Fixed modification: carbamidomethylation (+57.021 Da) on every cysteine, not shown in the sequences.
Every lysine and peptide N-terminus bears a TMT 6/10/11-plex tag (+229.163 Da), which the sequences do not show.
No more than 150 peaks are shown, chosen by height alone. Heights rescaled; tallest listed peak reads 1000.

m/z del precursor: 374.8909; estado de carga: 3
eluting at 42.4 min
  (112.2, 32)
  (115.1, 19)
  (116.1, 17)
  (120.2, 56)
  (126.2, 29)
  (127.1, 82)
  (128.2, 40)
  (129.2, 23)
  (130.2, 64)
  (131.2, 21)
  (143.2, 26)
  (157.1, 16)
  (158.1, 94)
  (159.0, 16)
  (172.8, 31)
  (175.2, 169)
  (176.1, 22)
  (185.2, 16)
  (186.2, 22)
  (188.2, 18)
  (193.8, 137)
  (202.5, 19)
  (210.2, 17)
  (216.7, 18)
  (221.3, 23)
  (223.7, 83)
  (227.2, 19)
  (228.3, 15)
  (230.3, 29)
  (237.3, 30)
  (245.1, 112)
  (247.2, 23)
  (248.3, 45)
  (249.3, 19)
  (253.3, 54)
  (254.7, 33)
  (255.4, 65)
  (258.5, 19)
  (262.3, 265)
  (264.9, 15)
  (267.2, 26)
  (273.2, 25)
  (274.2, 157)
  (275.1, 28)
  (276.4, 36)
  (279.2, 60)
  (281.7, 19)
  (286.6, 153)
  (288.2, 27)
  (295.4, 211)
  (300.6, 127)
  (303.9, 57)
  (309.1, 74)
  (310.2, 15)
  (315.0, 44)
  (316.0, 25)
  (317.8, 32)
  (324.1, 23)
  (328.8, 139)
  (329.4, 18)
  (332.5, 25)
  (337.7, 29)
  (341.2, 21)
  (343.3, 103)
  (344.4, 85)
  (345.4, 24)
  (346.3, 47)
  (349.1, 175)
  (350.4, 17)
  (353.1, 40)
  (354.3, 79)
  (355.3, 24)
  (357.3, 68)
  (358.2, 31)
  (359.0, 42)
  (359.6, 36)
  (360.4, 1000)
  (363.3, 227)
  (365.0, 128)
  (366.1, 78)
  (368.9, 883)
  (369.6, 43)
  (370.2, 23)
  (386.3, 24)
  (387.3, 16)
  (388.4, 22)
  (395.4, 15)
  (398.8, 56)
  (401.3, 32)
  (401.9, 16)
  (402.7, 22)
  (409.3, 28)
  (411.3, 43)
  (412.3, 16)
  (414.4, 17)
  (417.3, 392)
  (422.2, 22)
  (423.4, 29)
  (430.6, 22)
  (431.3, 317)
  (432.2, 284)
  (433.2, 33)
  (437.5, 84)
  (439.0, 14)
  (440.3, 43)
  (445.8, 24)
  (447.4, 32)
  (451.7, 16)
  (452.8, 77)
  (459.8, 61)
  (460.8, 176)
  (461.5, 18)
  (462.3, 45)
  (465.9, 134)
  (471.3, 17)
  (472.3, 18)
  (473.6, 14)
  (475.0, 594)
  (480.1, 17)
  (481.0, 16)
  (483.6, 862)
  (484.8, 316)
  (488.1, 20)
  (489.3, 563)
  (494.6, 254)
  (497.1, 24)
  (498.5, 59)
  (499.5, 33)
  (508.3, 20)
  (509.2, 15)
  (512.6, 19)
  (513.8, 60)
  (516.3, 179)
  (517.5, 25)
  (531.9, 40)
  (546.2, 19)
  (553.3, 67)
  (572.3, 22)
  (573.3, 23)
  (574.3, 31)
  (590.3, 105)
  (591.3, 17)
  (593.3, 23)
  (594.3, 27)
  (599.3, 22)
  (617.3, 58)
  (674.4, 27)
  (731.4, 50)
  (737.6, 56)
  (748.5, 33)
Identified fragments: {"360.4": "y(7)-H2O++", "368.9": "precursor-H2O+++", "475.0": "b(7)++", "489.3": "y(5)", "431.3": "b(6)++", "262.3": "y(2)", "516.3": "b(2)-NH3", "175.2": "y(1)", "193.8": "b(1)++", "465.9": "b(7)-H2O++", "245.1": "y(5)++ or y(2)-NH3", "590.3": "y(6)", "158.1": "y(1)-NH3", "120.2": "imm F", "748.5": "b(5)", "517.5": "b(2)-NH3 isotope", "386.3": "b(1)", "591.3": "y(6) isotope"}
Call: RFTGGISR (99%)
Mods: only the fixed ones; Precursor error: +0.0 ppm; Intensity explained: 38%; Bonds covered: 6 of 7; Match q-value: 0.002; Protein's organism: Paratrimastix pyriformis; Order not fixed by the main ion series: none

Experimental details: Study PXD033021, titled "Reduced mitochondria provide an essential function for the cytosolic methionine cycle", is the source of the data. Source species: Paratrimastix pyriformis. Experimental condition: material: cells; tmt channels: differential centrifugation subcellular fractions (LOPIT). Digested with trypsin. MS2 spectra: CID, acquired on Orbitrap Fusion. Fragment m/z values are accurate only to about 0.5.